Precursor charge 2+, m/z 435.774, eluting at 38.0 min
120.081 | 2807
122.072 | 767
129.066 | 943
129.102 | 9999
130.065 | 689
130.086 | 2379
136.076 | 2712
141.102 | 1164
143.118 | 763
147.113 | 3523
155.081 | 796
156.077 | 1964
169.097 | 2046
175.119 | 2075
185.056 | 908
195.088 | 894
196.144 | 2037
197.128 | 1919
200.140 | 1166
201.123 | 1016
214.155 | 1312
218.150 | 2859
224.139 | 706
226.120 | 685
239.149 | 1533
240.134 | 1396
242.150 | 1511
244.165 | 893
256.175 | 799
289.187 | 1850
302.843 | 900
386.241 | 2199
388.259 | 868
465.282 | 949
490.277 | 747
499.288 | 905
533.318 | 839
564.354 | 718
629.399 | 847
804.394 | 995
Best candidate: QILQVAAK (prob. 0.99)
Theoretical neutral mass: 869.5335 Da
Intensity explained: 48%
Bonds covered: 5 of 7
Neutral mass: 869.533 Da
Order taken from the database: Q1-I2, L3-Q4
Annotation: y1-H2O = 129.10, y1 = 147.11, y2 = 218.15, y1-NH3 = 130.09, y3 = 289.19, b2 = 242.15, a2 = 214.16, y2-H2O = 200.14, y2-NH3 = 201.12, b4-H2O = 465.28, y5-NH3 = 499.29, y4 = 388.26, y6 = 629.40, b5-H2O = 564.35, b2-H2O = 224.14

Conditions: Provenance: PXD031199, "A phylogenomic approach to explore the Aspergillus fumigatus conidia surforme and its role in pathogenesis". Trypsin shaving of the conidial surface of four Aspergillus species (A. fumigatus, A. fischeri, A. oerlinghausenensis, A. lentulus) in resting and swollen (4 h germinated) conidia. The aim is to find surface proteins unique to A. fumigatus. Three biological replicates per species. Sample conditions: material: conidial surface peptides (trypsin shaving); medium: potato dextrose agar. For digestion, trypsin was used. The data come from Q Exactive HF.